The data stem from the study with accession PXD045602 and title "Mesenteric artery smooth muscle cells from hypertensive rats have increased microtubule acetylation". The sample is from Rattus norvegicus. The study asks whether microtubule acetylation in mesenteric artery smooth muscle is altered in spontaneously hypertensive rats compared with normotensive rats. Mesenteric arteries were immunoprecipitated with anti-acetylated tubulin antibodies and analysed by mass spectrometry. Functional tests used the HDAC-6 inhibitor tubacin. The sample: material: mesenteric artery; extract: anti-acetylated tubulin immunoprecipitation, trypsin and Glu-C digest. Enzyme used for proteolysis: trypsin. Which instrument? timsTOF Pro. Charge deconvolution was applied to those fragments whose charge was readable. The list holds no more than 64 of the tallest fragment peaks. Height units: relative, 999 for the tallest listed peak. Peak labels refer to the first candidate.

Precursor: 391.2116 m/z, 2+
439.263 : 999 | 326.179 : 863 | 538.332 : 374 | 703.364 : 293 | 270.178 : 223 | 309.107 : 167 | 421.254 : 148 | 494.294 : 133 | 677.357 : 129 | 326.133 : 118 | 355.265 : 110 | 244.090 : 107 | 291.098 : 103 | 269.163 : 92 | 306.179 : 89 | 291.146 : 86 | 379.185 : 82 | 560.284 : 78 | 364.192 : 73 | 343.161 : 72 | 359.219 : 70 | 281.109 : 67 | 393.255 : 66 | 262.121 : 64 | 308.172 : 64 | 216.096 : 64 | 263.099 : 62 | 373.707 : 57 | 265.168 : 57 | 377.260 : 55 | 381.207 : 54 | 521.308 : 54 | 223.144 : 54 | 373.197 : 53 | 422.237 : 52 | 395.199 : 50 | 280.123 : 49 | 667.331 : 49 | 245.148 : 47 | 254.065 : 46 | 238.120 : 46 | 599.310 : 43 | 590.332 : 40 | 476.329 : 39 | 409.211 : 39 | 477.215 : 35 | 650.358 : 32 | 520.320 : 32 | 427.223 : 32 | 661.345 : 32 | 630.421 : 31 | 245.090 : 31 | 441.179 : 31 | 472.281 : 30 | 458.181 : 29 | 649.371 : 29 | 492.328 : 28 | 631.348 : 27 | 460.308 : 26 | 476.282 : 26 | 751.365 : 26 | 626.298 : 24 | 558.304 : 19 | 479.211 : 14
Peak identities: a2 (216.10), b2 (244.09), y2 (269.16), int(VIG) (270.18), y3-H2O (308.17), b3-NH3 (326.13), y3 (326.18), b3 (343.16), y4-H2O (421.25), y4 (439.26), y5 (538.33), y6-H2O (649.37)
Candidate peptides:
1. NEVIGIH (0.90)
Modifications: none
Molecular formula: C34H56N10O11
Monoisotopic mass: 780.4130 Da
Precursor mass error: -5.6 ppm
Matched intensity: 51%
Termini: one end was not made by the enzyme